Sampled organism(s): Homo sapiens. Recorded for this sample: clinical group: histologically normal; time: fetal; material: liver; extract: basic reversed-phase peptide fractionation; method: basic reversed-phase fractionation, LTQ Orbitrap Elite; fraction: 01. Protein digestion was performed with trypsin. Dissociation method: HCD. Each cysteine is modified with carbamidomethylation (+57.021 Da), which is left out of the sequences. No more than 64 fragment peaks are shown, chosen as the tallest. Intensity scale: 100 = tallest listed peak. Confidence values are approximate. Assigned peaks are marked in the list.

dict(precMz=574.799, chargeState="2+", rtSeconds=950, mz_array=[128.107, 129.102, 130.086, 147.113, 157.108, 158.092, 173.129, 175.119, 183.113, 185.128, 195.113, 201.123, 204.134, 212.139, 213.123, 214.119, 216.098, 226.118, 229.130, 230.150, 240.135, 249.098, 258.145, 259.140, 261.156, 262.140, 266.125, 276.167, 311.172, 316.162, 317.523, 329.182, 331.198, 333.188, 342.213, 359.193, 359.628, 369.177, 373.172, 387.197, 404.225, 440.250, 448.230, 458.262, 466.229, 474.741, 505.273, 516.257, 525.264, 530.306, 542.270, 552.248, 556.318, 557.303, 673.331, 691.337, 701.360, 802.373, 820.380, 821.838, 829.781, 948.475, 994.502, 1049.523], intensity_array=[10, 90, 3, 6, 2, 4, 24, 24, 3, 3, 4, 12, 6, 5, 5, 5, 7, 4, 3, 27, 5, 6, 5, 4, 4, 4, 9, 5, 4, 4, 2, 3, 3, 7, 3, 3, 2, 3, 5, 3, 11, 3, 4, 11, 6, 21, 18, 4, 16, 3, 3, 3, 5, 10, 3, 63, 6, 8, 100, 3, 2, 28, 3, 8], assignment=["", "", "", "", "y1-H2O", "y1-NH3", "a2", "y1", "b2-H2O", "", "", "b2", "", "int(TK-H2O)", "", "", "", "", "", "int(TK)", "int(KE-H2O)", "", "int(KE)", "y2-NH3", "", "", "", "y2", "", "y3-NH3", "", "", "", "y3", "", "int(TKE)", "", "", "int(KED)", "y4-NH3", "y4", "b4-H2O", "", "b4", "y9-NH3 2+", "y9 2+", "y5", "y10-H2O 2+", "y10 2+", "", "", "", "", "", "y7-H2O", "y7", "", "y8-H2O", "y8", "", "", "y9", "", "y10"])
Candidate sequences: {"VTKEDATAGTR": "99%"}
PTMs: none
Formula: C46H81N15O19
Calculated monoisotopic mass: 1147.5833 Da
Intensity explained: 66%
Source protein: Dihydropyrimidinase (DPYS, Q14117)
Location: 504-514
Organism: Homo sapiens